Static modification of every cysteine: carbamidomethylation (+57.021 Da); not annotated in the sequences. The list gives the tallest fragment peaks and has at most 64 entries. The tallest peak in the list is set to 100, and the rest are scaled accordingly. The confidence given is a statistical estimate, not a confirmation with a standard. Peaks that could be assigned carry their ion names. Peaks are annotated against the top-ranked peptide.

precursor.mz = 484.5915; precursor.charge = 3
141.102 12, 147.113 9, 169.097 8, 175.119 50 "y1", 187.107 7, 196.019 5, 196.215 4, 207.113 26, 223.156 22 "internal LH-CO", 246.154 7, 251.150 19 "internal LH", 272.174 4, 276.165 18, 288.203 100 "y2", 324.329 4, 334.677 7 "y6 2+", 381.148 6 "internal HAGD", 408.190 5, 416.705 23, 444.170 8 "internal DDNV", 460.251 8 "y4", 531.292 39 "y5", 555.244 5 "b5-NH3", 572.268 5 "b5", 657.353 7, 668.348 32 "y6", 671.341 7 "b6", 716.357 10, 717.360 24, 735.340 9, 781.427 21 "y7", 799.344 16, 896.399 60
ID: KDDNVVLHAGDLR
Assignment confidence: very high, 99%
Mods: none
Precursor mass error: -0.1 ppm
Share of listed intensity explained: 56%
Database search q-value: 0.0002
Protein match: D-glucuronyl C5-epimerase (hse-5, P46555)
Protein positions: 357-369
Protein's organism: Caenorhabditis elegans
Measured neutral mass: 1450.753 Da
Order taken from the database: K1-V5, G10-D11

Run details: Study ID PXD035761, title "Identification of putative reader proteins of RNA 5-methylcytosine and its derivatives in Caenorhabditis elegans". Organism of origin: Caenorhabditis elegans. RNA pulldown study to find proteins that read 5-methylcytosine (m5C) and its oxidised derivatives (hm5C, hm5Cm, f5C) in C. elegans. Biotinylated RNA baits carrying modified cytosines in single-strand, double-strand and loop contexts were incubated with whole-worm lysates from gravid adults, with beads-only and unmodified-C baits as controls, in biological triplicate. Whole-worm lysate pulldown with biotinylated modified RNA baits; TCEP reduction, iodoacetamide alkylation, Lys-C/trypsin digestion, C18 desalting; nano RP-LC (50 cm EASY-Spray C18, 4 h gradient) on Q Exactive, DDA top-15 HCD; MaxQuant, iBAQ. Recorded for this sample: material: whole worm lysate, RNA bait pulldown; time: gravid adult; medium: NGM plates with E. coli HB101. Cleavage enzyme: trypsin. Acquired on Q Exactive. Charge deconvolution was applied to those fragments whose charge was readable.